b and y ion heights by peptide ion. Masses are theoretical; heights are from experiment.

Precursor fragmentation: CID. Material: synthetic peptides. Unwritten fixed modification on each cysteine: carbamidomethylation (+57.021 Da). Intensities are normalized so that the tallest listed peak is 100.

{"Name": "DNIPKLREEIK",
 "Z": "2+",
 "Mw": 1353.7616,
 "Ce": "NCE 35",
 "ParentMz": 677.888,
 "peak_list": [[230.077, 21.0, "b2"], [260.197, 14.0, "y2"], [343.161, 4.0, "b3"], [389.239, 2.0, "y3"], [458.285, 3.0, "y7 2+"], [483.772, 2.0, "b8 2+"], [506.811, 80.0, "y8 2+"], [518.282, 3.0, "y4"], [548.293, 9.0, "b9 2+"], [563.353, 9.0, "y9 2+"], [568.309, 3.0, "b5"], [604.835, 13.0, "b10 2+"], [620.375, 100.0, "y10 2+"], [787.467, 9.0, "y6"], [837.494, 3.0, "b7"], [915.562, 5.0, "y7"], [966.537, 8.0, "b8"], [1012.615, 77.0, "y8"], [1095.579, 34.0, "b9"], [1125.699, 1.0, "y9"], [1208.663, 13.0, "b10"]]}

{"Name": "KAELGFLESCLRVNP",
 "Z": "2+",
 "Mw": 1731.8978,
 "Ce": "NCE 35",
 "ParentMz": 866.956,
 "peak_list": [[329.182, 2.0, "y3"], [442.266, 4.0, "b4"], [485.283, 5.0, "y4"], [488.261, 3.0, "b9 2+"], [499.287, 3.0, "b5"], [544.282, 2.0, "y9 2+"], [568.276, 1.0, "b10 2+"], [598.367, 4.0, "y5"], [617.816, 2.0, "y10 2+"], [624.818, 1.0, "b11 2+"], [646.356, 8.0, "b6"], [702.869, 11.0, "y12 2+"], [752.403, 26.0, "b13 2+"], [758.398, 8.0, "y6"], [759.440, 16.0, "b7"], [767.390, 4.0, "y13 2+"], [802.909, 8.0, "y14 2+"], [809.424, 100.0, "b14 2+"], [845.430, 31.0, "y7"], [888.483, 8.0, "b8"], [974.472, 15.0, "y8"], [975.515, 7.0, "b9"], [1087.556, 17.0, "y9"], [1135.545, 3.0, "b10"], [1234.625, 6.0, "y10"], [1248.629, 4.0, "b11"], [1291.646, 18.0, "y11"], [1404.730, 9.0, "y12"], [1503.799, 3.0, "b13"], [1533.773, 3.0, "y13"], [1604.810, 2.0, "y14"]]}

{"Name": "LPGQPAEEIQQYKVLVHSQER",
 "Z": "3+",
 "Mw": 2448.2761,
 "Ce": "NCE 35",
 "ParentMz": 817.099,
 "peak_list": [[396.224, 6.0, "b4"], [519.252, 4.0, "y4"], [629.849, 1.0, "y10 2+"], [656.311, 9.0, "y5"], [693.878, 1.0, "y11 2+"], [755.379, 6.0, "y6"], [757.907, 1.0, "y12 2+"], [791.417, 3.0, "b14 2+"], [868.464, 7.0, "y7"], [878.971, 4.0, "y14 2+"], [935.483, 1.0, "b9"], [943.492, 4.0, "y15 2+"], [966.023, 3.0, "b17 2+"], [967.532, 7.0, "y8"], [979.010, 3.0, "y16 2+"], [1009.539, 1.0, "b18 2+"], [1027.537, 100.0, "y17 2+"], [1063.542, 1.0, "b10"], [1091.566, 2.0, "y18 2+"], [1095.627, 3.0, "y9"], [1120.077, 17.0, "y19 2+"], [1138.089, 2.0, "b20 2+"], [1168.603, 2.0, "y20 2+"], [1191.600, 1.0, "b11"]]}

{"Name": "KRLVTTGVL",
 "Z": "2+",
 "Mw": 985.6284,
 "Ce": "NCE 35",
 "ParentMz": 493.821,
 "peak_list": [[231.170, 2.0, "y2"], [285.203, 2.0, "b2"], [288.192, 1.0, "y3"], [350.229, 2.0, "b6 2+"], [378.740, 7.0, "b7 2+"], [389.239, 3.0, "y4"], [398.287, 2.0, "b3"], [428.274, 100.0, "b8 2+"], [429.774, 2.0, "y8 2+"], [497.356, 3.0, "b4"], [598.404, 3.0, "b5"], [699.451, 4.0, "b6"], [756.473, 5.0, "b7"], [855.541, 9.0, "b8"], [858.541, 2.0, "y8"]]}

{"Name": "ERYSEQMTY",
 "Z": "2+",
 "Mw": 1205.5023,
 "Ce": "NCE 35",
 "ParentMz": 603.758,
 "peak_list": [[182.081, 9.0, "y1"], [283.129, 27.0, "y2"], [286.151, 4.0, "b2"], [414.169, 9.0, "y3"], [449.214, 2.0, "b3"], [462.698, 6.0, "b7 2+"], [513.221, 100.0, "b8 2+"], [536.246, 3.0, "b4"], [542.228, 8.0, "y4"], [665.289, 12.0, "b5"], [671.271, 1.0, "y5"], [758.303, 1.0, "y6"], [793.348, 20.0, "b6"], [921.366, 6.0, "y7"], [924.388, 45.0, "b7"], [1025.436, 36.0, "b8"]]}

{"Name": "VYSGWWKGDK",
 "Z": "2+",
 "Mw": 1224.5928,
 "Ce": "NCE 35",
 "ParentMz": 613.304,
 "peak_list": [[262.140, 2.0, "y2"], [263.139, 13.0, "b2"], [319.161, 10.0, "y3"], [350.171, 4.0, "b3"], [407.193, 1.0, "b4"], [410.211, 2.0, "y6 2+"], [438.722, 4.0, "y7 2+"], [447.256, 7.0, "y4"], [482.238, 45.0, "y8 2+"], [482.737, 23.0, "b8 2+"], [540.251, 2.0, "b9 2+"], [563.769, 60.0, "y9 2+"], [593.272, 5.0, "b5"], [633.336, 22.0, "y5"], [779.351, 4.0, "b6"], [819.415, 12.0, "y6"], [876.436, 27.0, "y7"], [907.446, 2.0, "b7"], [963.468, 100.0, "y8"], [964.468, 48.0, "b8"], [1079.495, 13.0, "b9"], [1126.532, 6.0, "y9"]]}

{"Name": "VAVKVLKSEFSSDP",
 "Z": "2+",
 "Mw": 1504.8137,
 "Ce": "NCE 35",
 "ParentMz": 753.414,
 "peak_list": [[398.276, 2.0, "b4"], [497.345, 4.0, "b5"], [551.337, 2.0, "b10 2+"], [552.230, 3.0, "y5"], [554.780, 1.0, "y10 2+"], [594.853, 2.0, "b11 2+"], [610.429, 12.0, "b6"], [618.827, 3.0, "y11 2+"], [638.369, 7.0, "b12 2+"], [668.361, 5.0, "y12 2+"], [681.273, 5.0, "y6"], [695.882, 100.0, "b13 2+"], [703.880, 3.0, "y13 2+"], [738.524, 4.0, "b7"], [825.556, 1.0, "b8"], [896.400, 6.0, "y8"], [954.598, 3.0, "b9"], [1009.484, 6.0, "y9"], [1101.667, 4.0, "b10"], [1108.552, 5.0, "y10"], [1188.699, 2.0, "b11"], [1236.647, 1.0, "y11"], [1275.731, 2.0, "b12"], [1390.758, 3.0, "b13"]]}

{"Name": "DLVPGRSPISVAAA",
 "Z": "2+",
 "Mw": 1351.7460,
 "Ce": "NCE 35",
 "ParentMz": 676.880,
 "peak_list": [[229.118, 5.0, "b2"], [232.129, 1.0, "y3"], [328.187, 7.0, "b3"], [418.230, 2.0, "y5"], [511.785, 2.0, "b10 2+"], [513.291, 94.0, "y11 2+"], [531.314, 1.0, "y6"], [561.319, 7.0, "b11 2+"], [562.825, 9.0, "y12 2+"], [596.838, 48.0, "b12 2+"], [628.366, 4.0, "y7"], [632.356, 100.0, "b13 2+"], [638.362, 3.0, "b6"], [715.398, 1.0, "y8"], [725.394, 2.0, "b7"], [935.531, 5.0, "b9"], [1022.563, 2.0, "b10"], [1025.574, 31.0, "y11"], [1121.631, 8.0, "b11"], [1192.668, 2.0, "b12"]]}

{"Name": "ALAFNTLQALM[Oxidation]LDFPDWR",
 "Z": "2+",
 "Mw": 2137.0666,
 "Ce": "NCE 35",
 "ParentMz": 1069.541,
 "peak_list": [[361.198, 46.0, "y2"], [476.225, 3.0, "y3"], [517.277, 2.0, "b5"], [573.278, 100.0, "y4"], [604.792, 1.0, "y9 2+"], [618.325, 3.0, "b6"], [640.311, 1.0, "y10 2+"], [720.346, 72.0, "y5"], [731.409, 3.0, "b7"], [811.406, 2.0, "y13 2+"], [835.373, 37.0, "y6"], [859.467, 10.0, "b8"], [868.427, 2.0, "y14 2+"], [930.504, 15.0, "b9"], [941.961, 4.0, "y15 2+"], [948.457, 31.0, "y7"], [977.480, 4.0, "y16 2+"], [1034.022, 6.0, "y17 2+"], [1043.588, 16.0, "b10"], [1095.493, 30.0, "y8"], [1190.624, 17.0, "b11"], [1208.577, 24.0, "y9"], [1279.614, 26.0, "y10"], [1303.708, 13.0, "b12"], [1407.673, 22.0, "y11"], [1418.735, 35.0, "b13"], [1520.757, 5.0, "y12"], [1565.803, 49.0, "b14"], [1621.804, 3.0, "y13"], [1735.847, 3.0, "y14"], [1777.883, 6.0, "b16"], [1963.962, 3.0, "b17"]]}

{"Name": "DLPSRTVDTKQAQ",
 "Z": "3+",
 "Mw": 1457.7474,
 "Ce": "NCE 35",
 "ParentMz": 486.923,
 "peak_list": [[229.118, 9.0, "b2"], [385.214, 3.0, "b7 2+"], [567.299, 2.0, "y10 2+"], [615.826, 100.0, "y11 2+"], [656.846, 1.0, "b12 2+"], [690.342, 4.0, "y6"]]}

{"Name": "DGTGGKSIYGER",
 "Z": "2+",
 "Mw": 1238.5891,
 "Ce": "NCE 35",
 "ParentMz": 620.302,
 "peak_list": [[304.162, 1.0, "y2"], [361.183, 8.0, "y3"], [388.146, 3.0, "b5"], [426.732, 4.0, "y7 2+"], [455.243, 7.0, "y8 2+"], [468.725, 1.0, "b10 2+"], [483.754, 16.0, "y9 2+"], [516.241, 7.0, "b6"], [524.246, 19.0, "y4"], [533.246, 2.0, "b11 2+"], [534.278, 22.0, "y10 2+"], [562.788, 100.0, "y11 2+"], [603.273, 26.0, "b7"], [637.330, 11.0, "y5"], [716.357, 4.0, "b8"], [724.362, 49.0, "y6"], [852.457, 8.0, "y7"], [879.421, 3.0, "b9"], [909.479, 7.0, "y8"], [966.500, 9.0, "y9"], [1065.485, 4.0, "b11"]]}

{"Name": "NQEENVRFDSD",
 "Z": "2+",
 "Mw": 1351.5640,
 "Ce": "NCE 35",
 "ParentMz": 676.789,
 "peak_list": [[221.077, 8.0, "y2"], [243.109, 22.0, "b2"], [320.140, 2.0, "y5 2+"], [336.104, 3.0, "y3"], [369.674, 10.0, "y6 2+"], [372.151, 18.0, "b3"], [426.696, 3.0, "y7 2+"], [435.707, 5.0, "b7 2+"], [483.172, 15.0, "y4"], [501.194, 13.0, "b4"], [509.241, 13.0, "b8 2+"], [555.739, 2.0, "y9 2+"], [566.755, 43.0, "b9 2+"], [610.271, 67.0, "b10 2+"], [615.237, 18.0, "b5"], [619.768, 21.0, "y10 2+"], [639.273, 100.0, "y5"], [714.305, 46.0, "b6"], [738.342, 16.0, "y6"], [852.385, 41.0, "y7"], [870.406, 47.0, "b7"], [981.427, 40.0, "y8"], [1017.475, 18.0, "b8"], [1110.470, 74.0, "y9"], [1132.502, 20.0, "b9"]]}

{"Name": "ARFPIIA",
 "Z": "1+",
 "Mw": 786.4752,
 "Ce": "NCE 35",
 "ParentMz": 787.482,
 "peak_list": [[228.146, 4.0, "b2"], [375.214, 45.0, "b3"], [413.276, 20.0, "y4"], [472.267, 1.0, "b4"], [560.344, 19.0, "y5"], [585.351, 15.0, "b5"], [698.435, 100.0, "b6"], [716.445, 54.0, "y6"]]}